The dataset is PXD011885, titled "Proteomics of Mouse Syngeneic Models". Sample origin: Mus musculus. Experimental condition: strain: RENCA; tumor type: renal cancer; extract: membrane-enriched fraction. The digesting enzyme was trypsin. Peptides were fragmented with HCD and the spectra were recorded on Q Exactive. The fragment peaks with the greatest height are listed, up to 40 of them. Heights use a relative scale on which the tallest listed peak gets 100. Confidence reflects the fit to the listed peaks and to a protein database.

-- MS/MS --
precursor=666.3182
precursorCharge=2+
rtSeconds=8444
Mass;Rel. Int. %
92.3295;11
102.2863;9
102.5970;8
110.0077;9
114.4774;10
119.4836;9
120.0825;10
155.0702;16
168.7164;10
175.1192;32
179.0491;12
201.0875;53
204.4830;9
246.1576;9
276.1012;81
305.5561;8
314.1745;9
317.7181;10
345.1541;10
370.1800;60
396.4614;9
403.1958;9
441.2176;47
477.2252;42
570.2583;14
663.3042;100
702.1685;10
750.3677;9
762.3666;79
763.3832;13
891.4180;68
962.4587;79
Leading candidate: C(pyrocam)LIAEVWC(cam)AAR
Probability: 0.70
Runners-up: none in contention
Assigned peaks:
175.1192 y1
201.0875 int. AE
246.1576 y2
314.1745 int. IAE
370.1800 b3
441.2176 b4
477.2252 y4
570.2583 b5
663.3042 y5
762.3666 y6
891.4180 y7
962.4587 y8